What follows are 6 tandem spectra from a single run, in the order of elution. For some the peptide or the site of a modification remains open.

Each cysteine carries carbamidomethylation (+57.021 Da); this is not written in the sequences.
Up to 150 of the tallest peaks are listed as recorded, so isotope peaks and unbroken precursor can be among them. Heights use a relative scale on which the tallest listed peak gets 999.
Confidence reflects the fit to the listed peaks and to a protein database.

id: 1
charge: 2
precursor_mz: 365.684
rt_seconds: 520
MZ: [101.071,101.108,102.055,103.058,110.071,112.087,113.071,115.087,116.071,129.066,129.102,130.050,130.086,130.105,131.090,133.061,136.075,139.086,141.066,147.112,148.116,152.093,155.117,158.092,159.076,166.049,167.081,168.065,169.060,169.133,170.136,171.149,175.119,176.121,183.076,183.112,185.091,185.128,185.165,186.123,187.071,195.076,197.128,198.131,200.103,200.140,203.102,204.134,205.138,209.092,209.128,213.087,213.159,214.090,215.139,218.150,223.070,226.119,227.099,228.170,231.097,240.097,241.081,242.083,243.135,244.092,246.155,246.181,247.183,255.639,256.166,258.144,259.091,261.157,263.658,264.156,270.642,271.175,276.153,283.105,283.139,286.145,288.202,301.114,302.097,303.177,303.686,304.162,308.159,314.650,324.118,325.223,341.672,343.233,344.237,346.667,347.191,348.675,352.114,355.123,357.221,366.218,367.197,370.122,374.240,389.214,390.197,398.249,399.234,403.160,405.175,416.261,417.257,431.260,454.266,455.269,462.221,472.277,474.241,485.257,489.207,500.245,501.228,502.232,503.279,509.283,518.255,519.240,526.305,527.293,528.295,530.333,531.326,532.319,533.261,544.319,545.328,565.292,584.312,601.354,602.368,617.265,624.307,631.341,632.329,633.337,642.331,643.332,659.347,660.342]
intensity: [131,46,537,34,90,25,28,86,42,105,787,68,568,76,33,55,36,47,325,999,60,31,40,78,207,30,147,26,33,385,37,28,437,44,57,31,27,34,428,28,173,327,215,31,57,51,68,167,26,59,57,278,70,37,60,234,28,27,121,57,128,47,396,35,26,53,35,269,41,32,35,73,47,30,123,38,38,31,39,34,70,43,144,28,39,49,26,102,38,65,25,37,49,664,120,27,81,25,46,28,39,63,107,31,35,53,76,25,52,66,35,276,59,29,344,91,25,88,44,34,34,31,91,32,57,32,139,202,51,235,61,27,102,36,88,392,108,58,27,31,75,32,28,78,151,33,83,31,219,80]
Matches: none found

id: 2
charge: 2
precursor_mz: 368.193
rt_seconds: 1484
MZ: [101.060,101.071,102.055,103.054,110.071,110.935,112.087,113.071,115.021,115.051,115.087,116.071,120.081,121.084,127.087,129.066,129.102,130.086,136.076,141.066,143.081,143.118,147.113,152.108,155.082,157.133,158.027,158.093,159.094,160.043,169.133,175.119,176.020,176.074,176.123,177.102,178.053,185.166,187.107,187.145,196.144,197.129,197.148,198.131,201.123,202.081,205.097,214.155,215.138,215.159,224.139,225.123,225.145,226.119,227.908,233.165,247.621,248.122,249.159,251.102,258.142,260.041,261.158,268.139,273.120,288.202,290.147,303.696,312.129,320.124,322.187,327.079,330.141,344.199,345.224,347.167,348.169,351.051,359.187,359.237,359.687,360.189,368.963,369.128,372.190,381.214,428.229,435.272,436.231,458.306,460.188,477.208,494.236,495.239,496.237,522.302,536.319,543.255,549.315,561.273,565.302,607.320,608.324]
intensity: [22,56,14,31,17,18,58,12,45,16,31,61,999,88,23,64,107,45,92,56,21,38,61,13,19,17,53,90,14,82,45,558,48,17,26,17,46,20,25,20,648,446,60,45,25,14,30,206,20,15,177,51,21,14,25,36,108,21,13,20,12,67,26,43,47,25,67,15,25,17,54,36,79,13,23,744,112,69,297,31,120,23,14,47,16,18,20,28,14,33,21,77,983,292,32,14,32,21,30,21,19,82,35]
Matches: none found

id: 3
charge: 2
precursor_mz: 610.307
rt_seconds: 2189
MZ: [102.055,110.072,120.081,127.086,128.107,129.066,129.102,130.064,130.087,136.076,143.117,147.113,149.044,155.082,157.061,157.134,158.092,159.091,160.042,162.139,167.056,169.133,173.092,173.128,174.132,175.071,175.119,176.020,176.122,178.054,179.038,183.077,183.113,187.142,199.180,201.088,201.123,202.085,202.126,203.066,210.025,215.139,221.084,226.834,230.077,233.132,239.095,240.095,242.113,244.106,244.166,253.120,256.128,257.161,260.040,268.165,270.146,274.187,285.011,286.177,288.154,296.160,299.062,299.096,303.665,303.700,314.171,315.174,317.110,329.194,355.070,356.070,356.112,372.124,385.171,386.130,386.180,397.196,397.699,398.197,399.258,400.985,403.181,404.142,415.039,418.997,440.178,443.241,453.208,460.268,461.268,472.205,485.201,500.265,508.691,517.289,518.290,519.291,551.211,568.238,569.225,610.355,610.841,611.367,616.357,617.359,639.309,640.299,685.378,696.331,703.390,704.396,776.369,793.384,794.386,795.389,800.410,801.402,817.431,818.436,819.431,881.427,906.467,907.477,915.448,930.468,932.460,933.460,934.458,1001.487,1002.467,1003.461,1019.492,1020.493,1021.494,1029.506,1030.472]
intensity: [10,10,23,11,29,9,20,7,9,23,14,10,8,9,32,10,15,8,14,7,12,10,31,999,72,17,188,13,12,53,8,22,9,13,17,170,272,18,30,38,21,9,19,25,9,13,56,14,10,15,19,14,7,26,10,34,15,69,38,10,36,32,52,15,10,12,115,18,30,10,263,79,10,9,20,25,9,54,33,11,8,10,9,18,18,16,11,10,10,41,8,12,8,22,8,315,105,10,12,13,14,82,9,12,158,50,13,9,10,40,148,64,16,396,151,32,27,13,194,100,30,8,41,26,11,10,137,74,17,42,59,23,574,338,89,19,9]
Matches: not identified
Part of the spectrum fits: EAIIPGSVYDR/2 at m/z 610.32, with y_1 (175.119) | b_2 (201.088) | b_3 (314.171) | y_3 (453.208) | y_5 (639.309) | y_6 (696.331) | y_7 (793.384) | y_8 (906.467)

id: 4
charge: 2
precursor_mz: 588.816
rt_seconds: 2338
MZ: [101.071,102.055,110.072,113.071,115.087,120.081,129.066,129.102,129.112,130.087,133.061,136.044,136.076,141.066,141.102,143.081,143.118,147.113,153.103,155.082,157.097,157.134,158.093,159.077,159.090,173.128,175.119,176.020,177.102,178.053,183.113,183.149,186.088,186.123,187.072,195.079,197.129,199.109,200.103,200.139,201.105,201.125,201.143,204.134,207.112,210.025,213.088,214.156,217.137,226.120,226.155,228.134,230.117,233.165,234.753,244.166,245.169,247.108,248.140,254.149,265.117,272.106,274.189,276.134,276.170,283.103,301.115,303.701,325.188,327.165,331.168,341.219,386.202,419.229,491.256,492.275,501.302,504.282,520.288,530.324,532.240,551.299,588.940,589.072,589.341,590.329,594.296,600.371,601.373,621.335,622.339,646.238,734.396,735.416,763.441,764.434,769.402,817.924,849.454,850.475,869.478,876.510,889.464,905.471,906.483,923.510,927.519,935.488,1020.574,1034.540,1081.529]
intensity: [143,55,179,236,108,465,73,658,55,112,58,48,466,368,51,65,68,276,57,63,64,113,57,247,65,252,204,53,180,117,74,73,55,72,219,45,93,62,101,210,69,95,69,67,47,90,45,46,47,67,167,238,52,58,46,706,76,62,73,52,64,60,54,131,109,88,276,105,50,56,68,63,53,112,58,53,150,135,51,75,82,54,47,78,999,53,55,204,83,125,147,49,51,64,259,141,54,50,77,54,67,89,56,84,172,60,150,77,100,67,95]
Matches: {"DANLYVSGLPK": "good"}
Fragment matches: y_1 (147.113) | y_2 (244.166) | y_5 (501.302) | y_6 (600.371) | y_7 (763.441) | b_2 (187.072) | b_3 (301.115) | y_1-18 (129.102) | y_1-17 (130.087) | y_2-18 (226.155) | b_3-18 (283.103) | a_2 (159.077) | imm(Y) (136.076) | y_2 M+1 (245.169) | y_6 M+1 (601.373)

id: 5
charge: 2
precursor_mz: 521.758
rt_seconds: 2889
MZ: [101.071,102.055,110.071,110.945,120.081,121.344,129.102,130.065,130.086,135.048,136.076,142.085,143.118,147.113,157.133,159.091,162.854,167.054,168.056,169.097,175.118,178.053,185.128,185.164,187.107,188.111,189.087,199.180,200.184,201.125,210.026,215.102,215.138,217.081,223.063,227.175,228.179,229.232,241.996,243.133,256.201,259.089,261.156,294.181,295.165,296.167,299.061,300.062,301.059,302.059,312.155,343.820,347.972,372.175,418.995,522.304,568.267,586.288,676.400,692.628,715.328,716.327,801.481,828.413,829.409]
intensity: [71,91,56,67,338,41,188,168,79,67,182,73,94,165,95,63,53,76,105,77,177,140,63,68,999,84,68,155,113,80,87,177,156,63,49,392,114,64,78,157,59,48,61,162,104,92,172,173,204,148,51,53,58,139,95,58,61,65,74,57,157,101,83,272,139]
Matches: {"DVIEEYFK": "good"}
Fragment matches: y_1 (147.113) | y_2 (294.181) | y_4 (586.288) | y_5 (715.328) | y_6 (828.413) | b_2 (215.102) | y_1-18 (129.102) | y_1-17 (130.086) | a_2 (187.107) | int IEE (372.175) | imm(E) (102.055) | imm(F) (120.081) | imm(Y) (136.076) | a_2 M+1 (188.111) | y_5 M+1 (716.327) | y_6 M+1 (829.409)

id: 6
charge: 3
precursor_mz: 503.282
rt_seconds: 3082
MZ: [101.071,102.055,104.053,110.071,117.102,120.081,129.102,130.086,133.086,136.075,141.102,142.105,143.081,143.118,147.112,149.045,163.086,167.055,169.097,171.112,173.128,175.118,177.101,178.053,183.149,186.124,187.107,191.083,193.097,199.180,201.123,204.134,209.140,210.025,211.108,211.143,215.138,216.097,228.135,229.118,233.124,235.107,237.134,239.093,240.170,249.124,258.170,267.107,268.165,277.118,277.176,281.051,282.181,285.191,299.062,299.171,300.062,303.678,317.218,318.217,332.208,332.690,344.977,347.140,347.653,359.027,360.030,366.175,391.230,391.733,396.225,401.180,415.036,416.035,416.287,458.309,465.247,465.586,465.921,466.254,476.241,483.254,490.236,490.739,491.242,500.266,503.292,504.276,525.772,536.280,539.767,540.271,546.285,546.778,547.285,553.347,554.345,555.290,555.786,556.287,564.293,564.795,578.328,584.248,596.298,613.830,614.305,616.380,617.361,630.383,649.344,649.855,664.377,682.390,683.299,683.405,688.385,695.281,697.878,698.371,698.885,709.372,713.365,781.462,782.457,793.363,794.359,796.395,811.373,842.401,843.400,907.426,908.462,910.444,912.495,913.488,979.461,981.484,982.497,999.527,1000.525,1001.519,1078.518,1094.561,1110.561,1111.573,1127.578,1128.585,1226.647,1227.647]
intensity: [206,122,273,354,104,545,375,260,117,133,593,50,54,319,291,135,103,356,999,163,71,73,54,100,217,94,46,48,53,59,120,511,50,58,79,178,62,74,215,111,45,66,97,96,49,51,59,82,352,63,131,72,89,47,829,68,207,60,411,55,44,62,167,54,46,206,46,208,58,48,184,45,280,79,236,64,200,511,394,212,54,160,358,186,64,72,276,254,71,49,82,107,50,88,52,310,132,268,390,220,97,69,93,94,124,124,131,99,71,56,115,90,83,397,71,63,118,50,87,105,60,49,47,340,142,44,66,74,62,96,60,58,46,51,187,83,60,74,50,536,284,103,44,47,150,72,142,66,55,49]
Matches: unknown

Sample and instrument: The specimen is from Mus musculus. Total protein (1 mg) immunoprecipitated overnight at 4 °C with anti-MeCP2 or IgG, captured on Dynabeads, then analysed by LC-MS/MS on a Q Exactive. Sample conditions: strain: NIH3T3; material: cells; time: 9 hours. The digestion used trypsin. Instrument of acquisition: Q Exactive.